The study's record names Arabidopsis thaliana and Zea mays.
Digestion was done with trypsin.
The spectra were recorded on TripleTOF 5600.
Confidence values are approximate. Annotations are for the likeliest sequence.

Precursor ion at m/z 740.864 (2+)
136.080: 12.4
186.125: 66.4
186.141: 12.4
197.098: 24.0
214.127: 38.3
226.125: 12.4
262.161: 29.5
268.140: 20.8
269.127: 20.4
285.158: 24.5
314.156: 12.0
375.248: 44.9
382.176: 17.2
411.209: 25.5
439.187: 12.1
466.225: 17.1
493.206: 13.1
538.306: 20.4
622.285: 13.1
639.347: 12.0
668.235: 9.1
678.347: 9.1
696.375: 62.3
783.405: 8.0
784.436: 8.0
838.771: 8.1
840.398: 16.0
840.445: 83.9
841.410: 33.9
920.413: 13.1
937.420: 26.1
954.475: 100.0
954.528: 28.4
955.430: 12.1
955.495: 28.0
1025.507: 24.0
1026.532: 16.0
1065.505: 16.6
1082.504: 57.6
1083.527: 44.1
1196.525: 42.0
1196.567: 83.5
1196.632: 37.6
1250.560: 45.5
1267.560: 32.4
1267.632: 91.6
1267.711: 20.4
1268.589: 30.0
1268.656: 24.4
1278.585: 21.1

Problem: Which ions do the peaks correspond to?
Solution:
y2 262.161
y3 375.248
y4 538.306
y5 639.347
y6 696.375
y7 783.405
y8 840.398
y9 954.475
y10 1025.507
y11 1082.504
y12 1196.567
y13 1267.632
b2 214.127
b3 285.158
y6-H2O 678.347
y9-NH3 937.420
y11-NH3 1065.505
y13-NH3 1250.560
b2-NH3 197.098
b3-NH3 268.140
b4-NH3 382.176
b5-NH3 439.187
a2 186.125
imm(Y) 136.080
y13 13C 1268.656

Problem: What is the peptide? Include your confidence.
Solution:
1. NVANGANGSGTYISR, probability 0.99

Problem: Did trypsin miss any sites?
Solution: No site was missed.

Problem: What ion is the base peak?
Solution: mz=954.475; ion=y9; description=the last 9 residues (NGSGTYISR), charge 1+